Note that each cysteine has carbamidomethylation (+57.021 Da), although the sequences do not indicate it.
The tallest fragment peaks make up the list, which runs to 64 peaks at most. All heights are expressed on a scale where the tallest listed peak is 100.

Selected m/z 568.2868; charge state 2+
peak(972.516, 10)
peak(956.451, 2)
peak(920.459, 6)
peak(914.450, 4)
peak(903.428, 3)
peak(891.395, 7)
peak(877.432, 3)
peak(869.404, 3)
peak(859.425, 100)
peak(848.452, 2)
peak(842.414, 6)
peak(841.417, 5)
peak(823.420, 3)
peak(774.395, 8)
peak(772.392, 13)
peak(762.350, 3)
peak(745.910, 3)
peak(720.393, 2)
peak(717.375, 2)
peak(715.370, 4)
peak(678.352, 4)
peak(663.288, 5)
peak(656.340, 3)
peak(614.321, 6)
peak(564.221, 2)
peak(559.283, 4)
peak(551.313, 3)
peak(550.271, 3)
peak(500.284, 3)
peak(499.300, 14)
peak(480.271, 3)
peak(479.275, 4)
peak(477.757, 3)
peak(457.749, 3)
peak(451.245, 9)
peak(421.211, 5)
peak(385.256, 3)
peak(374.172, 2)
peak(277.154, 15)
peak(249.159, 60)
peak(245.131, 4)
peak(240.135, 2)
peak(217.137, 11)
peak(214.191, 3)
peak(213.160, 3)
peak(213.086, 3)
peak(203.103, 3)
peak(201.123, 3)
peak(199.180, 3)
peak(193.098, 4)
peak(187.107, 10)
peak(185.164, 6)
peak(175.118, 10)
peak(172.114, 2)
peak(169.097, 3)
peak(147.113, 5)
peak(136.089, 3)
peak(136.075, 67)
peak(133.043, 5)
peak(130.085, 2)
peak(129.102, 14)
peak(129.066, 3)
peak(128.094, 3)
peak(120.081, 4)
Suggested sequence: YLSGTDNPIR [firm, 99%]
Mods: none
Calculated monoisotopic mass: 1134.5669 Da
Precursor mass error: -6.9 ppm
Matched intensity: 63%
Backbone bonds with an ion: 8 of 9
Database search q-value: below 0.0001
Residues the ladder does not order: P8-I9
Peak identities:
136.075: immonium Y
175.118: y1
201.123: internal LS
249.159: a2
277.154: b2
385.256: y3
421.211: b4
477.757: y9-H2O++
499.300: y4
559.283: p-H2O++
614.321: y5
715.370: y6
772.392: y7
841.417: y8-H2O
842.414: y8-NH3
859.425: y8
972.516: y9
Probably mixed in: MIEVVCNDR, charge 2, m/z 568.26; its peaks: b2 245.131, b3 374.172, y4 564.221, y5 663.288, y6 762.350, y7 891.395

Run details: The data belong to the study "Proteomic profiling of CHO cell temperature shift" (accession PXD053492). Organism: Cricetulus griseus. The sample: strain: CHO-K1 (monoclonal antibody producing); material: cells; medium: SFM-II; treatment: 37 °C (no shift). Peptides were produced with trypsin as the protease. Which instrument and fragmentation? Orbitrap Eclipse and HCD.